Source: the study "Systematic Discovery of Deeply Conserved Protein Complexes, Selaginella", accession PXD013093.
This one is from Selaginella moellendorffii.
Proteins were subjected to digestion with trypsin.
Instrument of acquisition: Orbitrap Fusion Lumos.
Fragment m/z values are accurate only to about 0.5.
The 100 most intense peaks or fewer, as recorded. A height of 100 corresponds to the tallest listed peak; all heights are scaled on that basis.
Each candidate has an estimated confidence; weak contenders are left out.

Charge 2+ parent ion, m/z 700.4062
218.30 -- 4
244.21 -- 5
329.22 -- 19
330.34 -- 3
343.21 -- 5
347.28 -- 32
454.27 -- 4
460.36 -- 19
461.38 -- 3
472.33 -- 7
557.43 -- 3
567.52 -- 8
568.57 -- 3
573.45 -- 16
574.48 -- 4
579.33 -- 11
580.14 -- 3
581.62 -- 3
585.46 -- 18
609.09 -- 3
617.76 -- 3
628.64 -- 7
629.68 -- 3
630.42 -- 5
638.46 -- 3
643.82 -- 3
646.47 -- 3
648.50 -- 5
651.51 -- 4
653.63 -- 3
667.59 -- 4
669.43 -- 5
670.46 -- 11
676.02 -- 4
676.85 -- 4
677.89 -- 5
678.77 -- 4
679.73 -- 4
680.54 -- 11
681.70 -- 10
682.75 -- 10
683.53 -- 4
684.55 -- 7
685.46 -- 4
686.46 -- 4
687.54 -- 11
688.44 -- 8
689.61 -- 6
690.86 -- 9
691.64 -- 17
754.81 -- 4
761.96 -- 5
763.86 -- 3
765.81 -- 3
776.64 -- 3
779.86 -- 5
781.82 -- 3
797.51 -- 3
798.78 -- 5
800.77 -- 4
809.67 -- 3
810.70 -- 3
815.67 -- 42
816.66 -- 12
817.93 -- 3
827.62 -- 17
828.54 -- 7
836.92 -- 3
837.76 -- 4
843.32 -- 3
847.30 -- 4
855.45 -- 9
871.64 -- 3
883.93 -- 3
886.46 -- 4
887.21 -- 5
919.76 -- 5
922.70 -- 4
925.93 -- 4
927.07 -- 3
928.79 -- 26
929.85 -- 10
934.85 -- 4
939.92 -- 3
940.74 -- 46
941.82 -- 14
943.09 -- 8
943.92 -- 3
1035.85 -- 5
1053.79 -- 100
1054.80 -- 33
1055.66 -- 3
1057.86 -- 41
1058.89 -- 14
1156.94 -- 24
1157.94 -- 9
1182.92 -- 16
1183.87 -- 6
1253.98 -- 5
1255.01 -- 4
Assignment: SGVVELLEILEAK (99%)
Modified residues: none | Elemental formula: C63H110N14O21 | Monoisotopic mass: 1398.7970 Da | Intensity explained: 69% | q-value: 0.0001 | Order not fixed by the main ion series: S1-V3, L7-E8
Fragment ions: 218.30 y2; 244.21 b3; 329.22 y3-H2O; 347.28 y3; 460.36 y4; 461.38 y4 isotope; 472.33 b5; 567.52 b6-H2O; 568.57 b6-H2O isotope; 573.45 y5; 574.48 y5 isotope; 579.33 y10^2; 585.46 b6; 680.54 b7-H2O; 684.55 y6-H2O; 691.64 precursor-H2O^2; 809.67 b8-H2O; 815.67 y7; 816.66 y7 isotope; 827.62 b8; 828.54 b8 isotope; 922.70 b9-H2O; 928.79 y8; 929.85 y8 isotope; 940.74 b9; 941.82 b9 isotope; 1035.85 b10-H2O; 1053.79 b10; 1054.80 b10 isotope; 1057.86 y9; 1058.89 y9 isotope; 1156.94 y10; 1157.94 y10 isotope; 1182.92 b11; 1183.87 b11 isotope; 1253.98 b12; 1255.01 b12 isotope